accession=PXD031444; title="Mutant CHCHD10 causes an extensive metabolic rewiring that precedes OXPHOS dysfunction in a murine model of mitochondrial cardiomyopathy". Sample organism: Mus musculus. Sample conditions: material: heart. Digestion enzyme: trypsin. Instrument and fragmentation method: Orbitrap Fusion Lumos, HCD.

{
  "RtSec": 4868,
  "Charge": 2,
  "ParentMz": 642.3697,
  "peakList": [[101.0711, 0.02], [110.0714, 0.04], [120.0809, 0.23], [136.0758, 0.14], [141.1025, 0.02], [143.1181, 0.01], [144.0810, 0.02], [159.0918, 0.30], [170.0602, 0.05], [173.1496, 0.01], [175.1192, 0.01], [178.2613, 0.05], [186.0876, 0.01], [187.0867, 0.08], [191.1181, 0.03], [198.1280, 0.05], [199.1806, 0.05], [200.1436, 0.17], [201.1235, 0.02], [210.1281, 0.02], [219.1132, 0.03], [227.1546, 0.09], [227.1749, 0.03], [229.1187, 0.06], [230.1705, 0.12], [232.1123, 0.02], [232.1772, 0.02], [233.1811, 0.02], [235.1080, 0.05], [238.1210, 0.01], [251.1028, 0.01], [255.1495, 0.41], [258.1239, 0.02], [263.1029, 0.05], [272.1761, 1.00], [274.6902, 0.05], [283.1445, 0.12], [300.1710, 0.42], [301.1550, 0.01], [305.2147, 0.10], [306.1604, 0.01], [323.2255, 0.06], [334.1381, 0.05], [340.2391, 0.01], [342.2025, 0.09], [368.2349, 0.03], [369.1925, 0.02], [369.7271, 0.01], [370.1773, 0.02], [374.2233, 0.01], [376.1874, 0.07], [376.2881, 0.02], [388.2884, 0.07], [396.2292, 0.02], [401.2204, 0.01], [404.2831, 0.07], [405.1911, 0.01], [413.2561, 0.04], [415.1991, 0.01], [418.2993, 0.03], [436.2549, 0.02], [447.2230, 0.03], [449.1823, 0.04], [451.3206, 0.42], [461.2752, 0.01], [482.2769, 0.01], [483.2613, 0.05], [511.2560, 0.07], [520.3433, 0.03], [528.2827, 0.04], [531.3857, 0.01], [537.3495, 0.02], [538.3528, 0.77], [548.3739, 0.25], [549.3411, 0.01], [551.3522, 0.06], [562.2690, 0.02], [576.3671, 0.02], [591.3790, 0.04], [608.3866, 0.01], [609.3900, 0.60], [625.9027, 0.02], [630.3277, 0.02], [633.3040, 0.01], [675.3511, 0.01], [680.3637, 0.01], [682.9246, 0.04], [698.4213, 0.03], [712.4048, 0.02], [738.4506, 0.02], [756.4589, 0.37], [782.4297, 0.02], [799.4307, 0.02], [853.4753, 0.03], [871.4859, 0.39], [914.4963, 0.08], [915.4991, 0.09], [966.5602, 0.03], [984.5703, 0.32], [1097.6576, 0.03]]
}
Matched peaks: y1 = 451.3206, y2 = 538.3528, y3 = 609.3900, y4 = 756.4589, y5 = 871.4859, y6 = 984.5703, y7 = 1097.6576, b2 = 300.1710, b3 = 413.2561, b4 = 528.2827, b5 = 675.3511, y2-H2O = 520.3433, y3-H2O = 591.3790, y4-H2O = 738.4506, y4-H2O(2+) = 369.7271, y5-H2O = 853.4753, y6-H2O = 966.5602, a2 = 272.1761, int. FA-CO = 191.1181, int. LL-CO = 199.1806, int. LD-CO = 201.1235, int. FA = 219.1132, int. LL = 227.1749, int. LD = 229.1187, int. DF-CO = 235.1080, int. DF = 263.1029, int. DFA = 334.1381, int. LLD = 342.2025, int. LDF = 376.1874, int. LDFA = 447.2230, imm. F = 120.0809, imm. W = 159.0918, whole tag = 305.2147
Potential peptides:
1. WLLDFASK(tmtpro) - 99%
Elemental formula: C56[13C]7H95N11[15N]2O15
Monoisotopic mass: 1282.7246 Da
Explained intensity: 66%
Backbone bonds with an ion: 7 of 7
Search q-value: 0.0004
Source protein: Long-chain-fatty-acid--CoA ligase 1 (Acsl1, P41216)
Protein positions: 389-396
Order not shown by the fragments: none